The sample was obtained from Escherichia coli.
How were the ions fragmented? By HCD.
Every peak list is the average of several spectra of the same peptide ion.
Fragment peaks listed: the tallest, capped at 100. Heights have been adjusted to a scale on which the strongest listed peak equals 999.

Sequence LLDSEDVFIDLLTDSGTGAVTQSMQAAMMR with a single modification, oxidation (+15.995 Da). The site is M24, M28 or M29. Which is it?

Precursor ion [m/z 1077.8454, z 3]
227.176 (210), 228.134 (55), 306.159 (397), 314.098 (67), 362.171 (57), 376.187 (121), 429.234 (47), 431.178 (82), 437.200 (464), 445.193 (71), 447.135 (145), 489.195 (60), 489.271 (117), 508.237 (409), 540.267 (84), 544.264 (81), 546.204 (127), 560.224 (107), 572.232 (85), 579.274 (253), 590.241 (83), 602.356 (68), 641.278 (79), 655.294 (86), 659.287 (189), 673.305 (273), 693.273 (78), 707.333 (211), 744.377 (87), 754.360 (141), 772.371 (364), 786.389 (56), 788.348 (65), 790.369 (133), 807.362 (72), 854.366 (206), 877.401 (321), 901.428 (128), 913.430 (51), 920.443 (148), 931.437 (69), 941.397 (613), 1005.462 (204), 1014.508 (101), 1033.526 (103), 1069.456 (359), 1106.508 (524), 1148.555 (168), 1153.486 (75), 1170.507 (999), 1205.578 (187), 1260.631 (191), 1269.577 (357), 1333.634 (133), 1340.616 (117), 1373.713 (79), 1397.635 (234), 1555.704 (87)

Take y3 at 437.200, y4 at 508.237 and y5 at 579.274: this evidence fits M24 and not M28. The observation of y2 at 306.159, y3 at 437.200 and y4 at 508.237 is consistent with M24 and inconsistent with M29. LLDSEDVFIDLLTDSGTGAVTQSM[Oxidation]QAAMMR, modified at M24.

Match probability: 99%
Fragment matches: 306.159 [y2 +MR]; 437.200 [y3 +M]; 508.237 [y4 +A]; 579.274 [y5 +A]; 707.333 [y6 +Q]; 854.366 [y7 +M[Oxidation]]; 941.397 [y8 +S]; 1069.456 [y9 +Q]; 1170.507 [y10 +T]; 1269.577 [y11 +V]; 1340.616 [y12 +A]; 1397.635 [y13 +G]; 1555.704 [y15 +GT]; 227.176 [b2 +LL]; 429.234 [b4 +DS]; 673.305 [b6 +ED]; 772.371 [b7 +V]; 1260.631 [b11]; 1373.713 [b12 +L]; 790.369 [y7-CH4SO]; 877.401 [y8-CH4SO]; 1005.462 [y9-CH4SO]; 1106.508 [y10-CH4SO]; 1153.486 [y10-NH3]; 1205.578 [y11-CH4SO]; 1333.634 [y13-CH4SO]; 540.267 [b5-H2O]; 655.294 [b6-H2O]; 754.360 [b7-H2O]; 901.428 [b8-H2O]; 1014.508 [b9-H2O]; 744.377 [a7]; 228.134 [int GAV]; 362.171 [int DVF]; 376.187 [int FID]; 431.178 [int SEDV]; 445.193 [int LDSE]; 447.135 [int DSED]; 489.271 [int FIDL]